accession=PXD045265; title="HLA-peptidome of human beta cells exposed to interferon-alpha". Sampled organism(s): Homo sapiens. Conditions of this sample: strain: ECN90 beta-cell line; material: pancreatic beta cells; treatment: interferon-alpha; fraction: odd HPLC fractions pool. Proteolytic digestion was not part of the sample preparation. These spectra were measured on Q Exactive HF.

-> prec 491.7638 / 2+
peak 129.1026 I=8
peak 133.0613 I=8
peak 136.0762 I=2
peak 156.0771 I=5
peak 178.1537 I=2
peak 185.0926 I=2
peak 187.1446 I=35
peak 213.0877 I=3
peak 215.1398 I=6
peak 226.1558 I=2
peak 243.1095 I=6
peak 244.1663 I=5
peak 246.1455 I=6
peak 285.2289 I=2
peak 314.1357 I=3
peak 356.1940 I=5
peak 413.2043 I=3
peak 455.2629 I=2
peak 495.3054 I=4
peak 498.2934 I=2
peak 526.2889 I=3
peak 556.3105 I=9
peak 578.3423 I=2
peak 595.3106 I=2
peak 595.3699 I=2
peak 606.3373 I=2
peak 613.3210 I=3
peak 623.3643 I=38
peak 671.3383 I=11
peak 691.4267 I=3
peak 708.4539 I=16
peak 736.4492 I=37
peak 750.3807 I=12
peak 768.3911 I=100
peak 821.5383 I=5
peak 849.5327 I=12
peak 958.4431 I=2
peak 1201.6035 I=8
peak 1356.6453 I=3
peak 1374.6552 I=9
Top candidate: TLPDTVLSH
ID confidence: firm, 99%
Modifications: none
Calculated monoisotopic mass: 981.5131 Da
Intensity explained: 54%
Bonds covered: 7 of 8
Taxon: Homo sapiens
Peaks accounted for: 156.0771 y1, 185.0926 int. PD-CO, 187.1446 a2, 213.0877 int. PD, 215.1398 b2, 243.1095 y2, 314.1357 int. PDT, 356.1940 y3, 413.2043 int. PDTV, 455.2629 y4, 526.2889 int. PDTVL, 556.3105 y5, 613.3210 int. PDTVLS, 671.3383 y6, 750.3807 y7-H2O, 768.3911 y7